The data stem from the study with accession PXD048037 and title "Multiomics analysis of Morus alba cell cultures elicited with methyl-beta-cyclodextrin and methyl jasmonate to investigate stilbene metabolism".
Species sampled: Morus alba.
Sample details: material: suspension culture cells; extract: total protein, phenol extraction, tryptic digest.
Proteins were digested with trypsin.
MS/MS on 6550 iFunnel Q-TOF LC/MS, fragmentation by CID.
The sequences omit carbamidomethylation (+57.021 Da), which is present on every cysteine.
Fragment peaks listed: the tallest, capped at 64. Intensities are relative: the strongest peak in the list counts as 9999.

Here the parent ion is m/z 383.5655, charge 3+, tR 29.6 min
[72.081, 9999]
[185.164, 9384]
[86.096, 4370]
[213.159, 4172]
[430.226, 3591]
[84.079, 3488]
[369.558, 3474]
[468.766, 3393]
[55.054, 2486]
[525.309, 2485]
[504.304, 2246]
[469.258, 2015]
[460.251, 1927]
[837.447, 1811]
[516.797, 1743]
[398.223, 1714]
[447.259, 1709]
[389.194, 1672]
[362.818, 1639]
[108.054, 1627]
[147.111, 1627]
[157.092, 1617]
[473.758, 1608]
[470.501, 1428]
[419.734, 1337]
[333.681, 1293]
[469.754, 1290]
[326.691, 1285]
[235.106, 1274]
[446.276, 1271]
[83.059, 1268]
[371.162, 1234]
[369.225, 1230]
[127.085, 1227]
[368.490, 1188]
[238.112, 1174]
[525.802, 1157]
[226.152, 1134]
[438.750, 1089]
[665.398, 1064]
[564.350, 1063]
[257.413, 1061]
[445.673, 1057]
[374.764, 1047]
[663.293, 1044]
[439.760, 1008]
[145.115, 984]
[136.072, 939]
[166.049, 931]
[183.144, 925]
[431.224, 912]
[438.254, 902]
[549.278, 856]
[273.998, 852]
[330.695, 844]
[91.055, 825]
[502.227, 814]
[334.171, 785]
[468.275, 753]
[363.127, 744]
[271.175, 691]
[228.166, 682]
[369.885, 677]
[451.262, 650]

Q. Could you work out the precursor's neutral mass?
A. 1147.675 Da [(m/z − 1.00728) × 3].

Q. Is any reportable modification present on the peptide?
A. Yes, namely carbamylation on K4.

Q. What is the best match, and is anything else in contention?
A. VLVK(+43.01)VHPEGK
Est. probability: 90%

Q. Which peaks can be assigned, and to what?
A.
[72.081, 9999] [imm. V]
[185.164, 9384] [a2]
[86.096, 4370] [imm. L/I]
[213.159, 4172] [b2]
[430.226, 3591] [y4]
[84.079, 3488] [imm. K-NH3]
[369.558, 3474] [?]
[468.766, 3393] [y8++]
[55.054, 2486] [?]
[525.309, 2485] [y9++]
[504.304, 2246] [?]
[469.258, 2015] [?]
[460.251, 1927] [y8-NH3++]
[837.447, 1811] [y7]
[516.797, 1743] [y9-NH3++]
[398.223, 1714] [?]
[447.259, 1709] [?]
[389.194, 1672] [?]
[362.818, 1639] [?]
[108.054, 1627] [?]
[147.111, 1627] [y1]
[157.092, 1617] [?]
[473.758, 1608] [?]
[470.501, 1428] [?]
[419.734, 1337] [?]
[333.681, 1293] [y6++]
[469.754, 1290] [?]
[326.691, 1285] [?]
[235.106, 1274] [?]
[446.276, 1271] [?]
[83.059, 1268] [?]
[371.162, 1234] [?]
[369.225, 1230] [?]
[127.085, 1227] [?]
[368.490, 1188] [?]
[238.112, 1174] [?]
[525.802, 1157] [?]
[226.152, 1134] [?]
[438.750, 1089] [?]
[665.398, 1064] [?]
[564.350, 1063] [?]
[257.413, 1061] [?]
[445.673, 1057] [?]
[374.764, 1047] [?]
[663.293, 1044] [?]
[439.760, 1008] [?]
[145.115, 984] [?]
[136.072, 939] [?]
[166.049, 931] [?]
[183.144, 925] [?]
[431.224, 912] [?]
[438.254, 902] [?]
[549.278, 856] [y5-H2O]
[273.998, 852] [?]
[330.695, 844] [?]
[91.055, 825] [?]
[502.227, 814] [?]
[334.171, 785] [?]
[468.275, 753] [?]
[363.127, 744] [?]
[271.175, 691] [internal-VK(+43.01)]
[228.166, 682] [?]
[369.885, 677] [?]
[451.262, 650] [?]

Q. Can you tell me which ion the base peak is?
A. Peak at m/z 72.081, assigned imm. V: the immonium ion of valine.

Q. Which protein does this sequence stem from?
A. 26S protease regulatory subunit 8-A-like protein (L484_025637, W9RJE4, Morus notabilis), residues 96 to 105.

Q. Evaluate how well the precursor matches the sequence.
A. The error is +2.9 ppm relative to the theoretical m/z of 383.5644.

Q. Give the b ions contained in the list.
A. b2.